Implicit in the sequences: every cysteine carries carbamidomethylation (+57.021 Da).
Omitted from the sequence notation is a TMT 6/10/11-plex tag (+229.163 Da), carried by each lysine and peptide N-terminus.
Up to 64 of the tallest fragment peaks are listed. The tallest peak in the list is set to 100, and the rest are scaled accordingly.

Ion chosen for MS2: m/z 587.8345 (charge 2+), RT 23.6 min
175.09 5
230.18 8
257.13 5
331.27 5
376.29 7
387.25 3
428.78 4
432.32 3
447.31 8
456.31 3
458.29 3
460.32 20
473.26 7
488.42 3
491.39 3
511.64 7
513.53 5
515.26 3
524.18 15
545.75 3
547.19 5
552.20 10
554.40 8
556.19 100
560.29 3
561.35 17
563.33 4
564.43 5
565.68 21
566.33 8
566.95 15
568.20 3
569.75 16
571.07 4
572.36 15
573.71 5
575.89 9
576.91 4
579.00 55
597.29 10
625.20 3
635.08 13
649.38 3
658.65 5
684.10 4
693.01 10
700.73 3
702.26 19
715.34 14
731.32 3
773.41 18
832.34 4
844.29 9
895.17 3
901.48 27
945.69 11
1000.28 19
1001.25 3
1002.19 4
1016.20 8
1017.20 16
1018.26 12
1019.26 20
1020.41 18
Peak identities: y1 +R = 175.09, y4 +AQV = 473.26, y6 +EL = 715.34, y7 +E = 844.29, b1 +T = 331.27, b2 +E = 460.32, b4 +EL = 702.26, b5 +A = 773.41, b6 +Q = 901.48, b7 +V = 1000.28, y2-17 = 257.13, a2 = 432.32, a3 = 561.35, precursor-18^2 = 579.00, b7 iso1 = 1001.25
Candidates:
#1 TEELAQVR (prob. 0.99)
PTMs: only the fixed ones
Elemental formula: C47[13C]4H88N13[15N]O17
Calculated mass: 1173.6556 Da
Matched intensity: 33%
Backbone bonds with an ion: 6 of 7
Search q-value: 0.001
From protein: KN motif and ankyrin repeat domain-containing protein 4 (KANK4, Q5T7N3)
Protein positions: 360-367
Protein's organism: Homo sapiens

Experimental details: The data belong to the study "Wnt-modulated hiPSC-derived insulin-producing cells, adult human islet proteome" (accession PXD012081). In terms of species, the sample is from Homo sapiens. Cleavage enzyme: trypsin. Run on Orbitrap Fusion, fragmented with CID. Fragment m/z values are accurate only to about 0.5.